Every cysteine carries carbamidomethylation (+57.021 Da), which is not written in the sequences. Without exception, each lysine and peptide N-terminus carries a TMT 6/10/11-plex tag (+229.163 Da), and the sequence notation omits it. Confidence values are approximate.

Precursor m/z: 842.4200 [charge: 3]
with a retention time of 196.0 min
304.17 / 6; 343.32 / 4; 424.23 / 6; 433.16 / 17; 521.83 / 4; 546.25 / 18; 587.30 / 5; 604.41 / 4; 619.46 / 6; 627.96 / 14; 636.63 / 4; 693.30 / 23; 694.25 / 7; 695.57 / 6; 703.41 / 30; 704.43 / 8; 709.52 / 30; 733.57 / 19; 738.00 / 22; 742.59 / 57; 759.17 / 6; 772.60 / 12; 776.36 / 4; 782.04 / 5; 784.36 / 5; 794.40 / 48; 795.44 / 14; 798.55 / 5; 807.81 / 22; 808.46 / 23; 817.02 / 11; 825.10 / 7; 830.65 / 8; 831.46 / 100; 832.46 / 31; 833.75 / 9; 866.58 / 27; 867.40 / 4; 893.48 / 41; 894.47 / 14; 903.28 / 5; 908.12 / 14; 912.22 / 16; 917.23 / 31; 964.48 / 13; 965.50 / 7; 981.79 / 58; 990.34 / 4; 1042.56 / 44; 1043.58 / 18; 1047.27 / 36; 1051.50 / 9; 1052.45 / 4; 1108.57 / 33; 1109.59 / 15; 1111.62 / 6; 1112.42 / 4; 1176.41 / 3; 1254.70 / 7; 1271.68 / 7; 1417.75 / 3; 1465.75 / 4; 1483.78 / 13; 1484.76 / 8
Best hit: ICTVQPNPDYGSAVTFLEER
Estimated confidence: high
Formula: C108[13C]4H174N27[15N]O36S; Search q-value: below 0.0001; Neutral mass: 2524.238 Da
Ions assigned:
304.17,y2
343.32,b1
433.16,y3
521.83,b7^2
546.25,y4
604.41,b3
693.30,y5
694.25,y5 iso1
703.41,b4
704.43,b4 iso1
709.52,b10^2
733.57,y13-H2O^2
738.00,b11^2
742.59,y13^2
772.60,b12-H2O^2
776.36,y6-H2O
794.40,y6
795.44,y6 iso1
807.81,b13-H2O^2
817.02,b13^2
831.46,b5
832.46,b5 iso1
866.58,b14^2
893.48,y7
894.47,y7 iso1
908.12,b15-H2O^2
912.22,y16^2
917.23,b15^2
964.48,y8
965.50,y8 iso1
981.79,b16-H2O^2
1042.56,b7
1043.58,b7 iso1
1047.27,b17^2
1051.50,y9
1052.45,y9 iso1
1108.57,y10
1109.59,y10 iso1
1254.70,b9
1271.68,y11
1417.75,b10
1465.75,y13-H2O
1483.78,y13
1484.76,y13 iso1

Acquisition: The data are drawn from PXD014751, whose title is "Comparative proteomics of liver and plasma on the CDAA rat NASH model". Material from Rattus norvegicus was analysed. Recorded for this sample: strain: Han Wistar (RjHan:WI); time: 12 weeks on diet; diet: CDAA and CSAA animals mixed in one TMT plex. Enzyme used for proteolysis: trypsin. Mass spectrometer: Orbitrap Fusion Lumos. Fragmentation method: CID. Fragment masses are of low resolution, good to about 0.5 m/z.